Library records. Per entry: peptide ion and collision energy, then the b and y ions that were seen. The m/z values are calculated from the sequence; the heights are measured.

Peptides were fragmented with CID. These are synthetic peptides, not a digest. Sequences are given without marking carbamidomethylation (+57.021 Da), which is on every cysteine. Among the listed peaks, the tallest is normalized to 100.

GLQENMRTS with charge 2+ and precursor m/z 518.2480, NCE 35
```
Mz 171.113 Int 5 <b2>
Mz 207.098 Int 13 <y2>
Mz 247.623 Int 2 <y4(2+)>
Mz 299.171 Int 11 <b3>
Mz 304.645 Int 4 <y5(2+)>
Mz 363.199 Int 29 <y3>
Mz 369.166 Int 2 <y6(2+)>
Mz 415.203 Int 11 <b7(2+)>
Mz 428.214 Int 12 <b4>
Mz 433.195 Int 100 <y7(2+)>
Mz 465.727 Int 48 <b8(2+)>
Mz 489.737 Int 15 <y8(2+)>
Mz 494.239 Int 25 <y4>
Mz 542.257 Int 5 <b5>
Mz 608.282 Int 30 <y5>
Mz 673.297 Int 10 <b6>
Mz 737.325 Int 42 <y6>
Mz 829.398 Int 29 <b7>
Mz 865.383 Int 14 <y7>
Mz 930.446 Int 2 <b8>
```

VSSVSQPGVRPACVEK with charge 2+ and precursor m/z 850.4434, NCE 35
```
Mz 276.155 Int 2 <y2>
Mz 375.224 Int 2 <y3>
Mz 460.240 Int 2 <b5>
Mz 535.254 Int 6 <y4>
Mz 547.801 Int 2 <b11(2+)>
Mz 556.798 Int 9 <y10(2+)>
Mz 588.299 Int 6 <b6>
Mz 606.292 Int 1 <y5>
Mz 620.827 Int 3 <y11(2+)>
Mz 663.335 Int 1 <b13(2+)>
Mz 664.343 Int 14 <y12(2+)>
Mz 685.352 Int 3 <b7>
Mz 703.344 Int 18 <y6>
Mz 712.869 Int 3 <b14(2+)>
Mz 713.877 Int 13 <y13(2+)>
Mz 742.373 Int 4 <b8>
Mz 757.393 Int 16 <y14(2+)>
Mz 777.391 Int 2 <b15(2+)>
Mz 800.909 Int 5 <y15(2+)>
Mz 841.441 Int 54 <b9>
Mz 859.445 Int 8 <y7>
Mz 958.514 Int 3 <y8>
Mz 997.543 Int 15 <b10>
Mz 1015.535 Int 5 <y9>
Mz 1094.595 Int 9 <b11>
Mz 1112.588 Int 100 <y10>
Mz 1165.632 Int 4 <b12>
Mz 1240.647 Int 8 <y11>
Mz 1325.663 Int 4 <b13>
Mz 1327.679 Int 15 <y12>
Mz 1424.731 Int 9 <b14>
Mz 1426.747 Int 2 <y13>
Mz 1553.774 Int 7 <b15>
```

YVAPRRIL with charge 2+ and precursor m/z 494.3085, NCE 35
```
Mz 245.186 Int 4 <y2>
Mz 263.139 Int 77 <b2>
Mz 327.724 Int 23 <y5(2+)>
Mz 334.176 Int 17 <b3>
Mz 363.243 Int 38 <y6(2+)>
Mz 372.219 Int 100 <b6(2+)>
Mz 401.287 Int 33 <y3>
Mz 412.777 Int 15 <y7(2+)>
Mz 428.761 Int 38 <b7(2+)>
Mz 587.330 Int 8 <b5>
Mz 654.441 Int 8 <y5>
Mz 725.478 Int 12 <y6>
Mz 743.431 Int 4 <b6>
```

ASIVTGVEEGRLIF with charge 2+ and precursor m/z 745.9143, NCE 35
```
Mz 279.170 Int 3 <y2>
Mz 371.229 Int 2 <b4>
Mz 392.254 Int 2 <y3>
Mz 472.277 Int 2 <b5>
Mz 529.298 Int 1 <b6>
Mz 548.355 Int 4 <y4>
Mz 550.291 Int 42 <b11(2+)>
Mz 560.803 Int 1 <y10(2+)>
Mz 605.377 Int 12 <y5>
Mz 606.833 Int 86 <b12(2+)>
Mz 610.338 Int 4 <y11(2+)>
Mz 628.366 Int 5 <b7>
Mz 663.375 Int 100 <b13(2+)>
Mz 666.880 Int 3 <y12(2+)>
Mz 710.396 Int 2 <y13(2+)>
Mz 734.420 Int 3 <y6>
Mz 863.462 Int 8 <y7>
Mz 886.452 Int 3 <b9>
Mz 943.473 Int 2 <b10>
Mz 962.531 Int 2 <y8>
Mz 1019.552 Int 6 <y9>
Mz 1099.574 Int 13 <b11>
Mz 1120.600 Int 5 <y10>
Mz 1212.658 Int 48 <b12>
Mz 1325.742 Int 2 <b13>
```

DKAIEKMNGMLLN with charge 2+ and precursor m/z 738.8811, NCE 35
```
Mz 244.129 Int 4 <b2>
Mz 246.145 Int 5 <y2>
Mz 315.166 Int 5 <b3>
Mz 359.229 Int 4 <y3>
Mz 428.250 Int 16 <b4>
Mz 490.269 Int 1 <y4>
Mz 494.250 Int 2 <b9(2+)>
Mz 547.291 Int 3 <y5>
Mz 557.293 Int 18 <b5>
Mz 559.770 Int 5 <b10(2+)>
Mz 581.802 Int 1 <y10(2+)>
Mz 616.312 Int 17 <b11(2+)>
Mz 617.320 Int 14 <y11(2+)>
Mz 661.334 Int 4 <y6>
Mz 672.854 Int 100 <b12(2+)>
Mz 681.368 Int 15 <y12(2+)>
Mz 685.388 Int 13 <b6>
Mz 792.374 Int 6 <y7>
Mz 816.428 Int 12 <b7>
Mz 920.469 Int 15 <y8>
Mz 930.471 Int 15 <b8>
Mz 987.493 Int 5 <b9>
Mz 1049.512 Int 24 <y9>
Mz 1118.533 Int 18 <b10>
Mz 1162.596 Int 13 <y10>
Mz 1231.617 Int 19 <b11>
Mz 1233.633 Int 20 <y11>
Mz 1344.701 Int 2 <b12>
```

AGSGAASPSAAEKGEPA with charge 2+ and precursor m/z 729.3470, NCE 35
```
Mz 316.150 Int 3 <y3>
Mz 344.156 Int 5 <b5>
Mz 386.695 Int 1 <y8(2+)>
Mz 415.194 Int 9 <b6>
Mz 501.267 Int 7 <y5>
Mz 502.226 Int 14 <b7>
Mz 543.265 Int 22 <b13(2+)>
Mz 557.772 Int 2 <y12(2+)>
Mz 571.775 Int 19 <b14(2+)>
Mz 593.291 Int 5 <y13(2+)>
Mz 599.278 Int 2 <b8>
Mz 621.802 Int 5 <y14(2+)>
Mz 630.309 Int 9 <y6>
Mz 636.297 Int 37 <b15(2+)>
Mz 665.318 Int 16 <y15(2+)>
Mz 684.823 Int 30 <b16(2+)>
Mz 686.310 Int 16 <b9>
Mz 693.828 Int 18 <y16(2+)>
Mz 701.346 Int 23 <y7>
Mz 757.348 Int 6 <b10>
Mz 772.384 Int 7 <y8>
Mz 828.385 Int 11 <b11>
Mz 859.416 Int 3 <y9>
Mz 956.468 Int 55 <y10>
Mz 957.427 Int 33 <b12>
Mz 1043.500 Int 20 <y11>
Mz 1085.522 Int 4 <b13>
Mz 1114.537 Int 14 <y12>
Mz 1142.544 Int 3 <b14>
Mz 1185.575 Int 2 <y13>
Mz 1271.586 Int 100 <b15>
```

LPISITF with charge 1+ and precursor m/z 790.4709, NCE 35
```
Mz 267.134 Int 7 <y2>
Mz 324.228 Int 29 <b3>
Mz 411.260 Int 53 <b4>
Mz 467.250 Int 17 <y4>
Mz 524.344 Int 58 <b5>
Mz 580.334 Int 8 <y5>
Mz 625.392 Int 100 <b6>
Mz 677.387 Int 45 <y6>
```

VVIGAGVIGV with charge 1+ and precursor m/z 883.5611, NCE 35
```
Mz 369.250 Int 2 <b4>
Mz 440.287 Int 3 <b5>
Mz 444.282 Int 1 <y5>
Mz 497.308 Int 16 <b6>
Mz 515.319 Int 2 <y6>
Mz 572.340 Int 12 <y7>
Mz 596.377 Int 78 <b7>
Mz 685.424 Int 18 <y8>
Mz 709.461 Int 100 <b8>
Mz 766.482 Int 33 <b9>
Mz 784.493 Int 1 <y9>
```

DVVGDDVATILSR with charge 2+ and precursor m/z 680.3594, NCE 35
```
Mz 215.103 Int 6 <b2>
Mz 262.151 Int 17 <y2>
Mz 314.171 Int 10 <b3>
Mz 330.706 Int 2 <y6(2+)>
Mz 371.193 Int 2 <b4>
Mz 375.235 Int 26 <y3>
Mz 437.753 Int 1 <y8(2+)>
Mz 486.219 Int 9 <b5>
Mz 488.319 Int 14 <y4>
Mz 523.777 Int 3 <y10(2+)>
Mz 573.312 Int 100 <y11(2+)>
Mz 589.367 Int 24 <y5>
Mz 601.246 Int 5 <b6>
Mz 622.846 Int 12 <y12(2+)>
Mz 660.404 Int 37 <y6>
Mz 700.315 Int 20 <b7>
Mz 759.472 Int 12 <y7>
Mz 771.352 Int 13 <b8>
Mz 872.400 Int 10 <b9>
Mz 874.499 Int 12 <y8>
Mz 985.484 Int 15 <b10>
Mz 989.526 Int 6 <y9>
Mz 1046.548 Int 68 <y10>
Mz 1098.568 Int 18 <b11>
Mz 1145.616 Int 11 <y11>
Mz 1185.600 Int 5 <b12>
```

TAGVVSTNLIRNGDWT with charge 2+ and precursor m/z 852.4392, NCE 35
```
Mz 306.145 Int 4 <y2>
Mz 329.182 Int 4 <b4>
Mz 428.250 Int 5 <b5>
Mz 515.282 Int 1 <b6>
Mz 556.825 Int 2 <b11(2+)>
Mz 592.236 Int 7 <y5>
Mz 613.846 Int 2 <b12(2+)>
Mz 616.330 Int 1 <b7>
Mz 642.357 Int 1 <b13(2+)>
Mz 688.352 Int 2 <y12(2+)>
Mz 699.870 Int 34 <b14(2+)>
Mz 730.373 Int 6 <b8>
Mz 748.337 Int 40 <y6>
Mz 766.397 Int 4 <y14(2+)>
Mz 792.910 Int 100 <b15(2+)>
Mz 801.915 Int 2 <y15(2+)>
Mz 843.457 Int 9 <b9>
Mz 861.421 Int 10 <y7>
Mz 956.541 Int 18 <b10>
Mz 974.505 Int 5 <y8>
Mz 1088.548 Int 7 <y9>
Mz 1112.642 Int 32 <b11>
Mz 1189.596 Int 5 <y10>
Mz 1226.685 Int 8 <b12>
Mz 1276.628 Int 17 <y11>
Mz 1283.707 Int 4 <b13>
Mz 1375.696 Int 11 <y12>
Mz 1398.734 Int 27 <b14>
```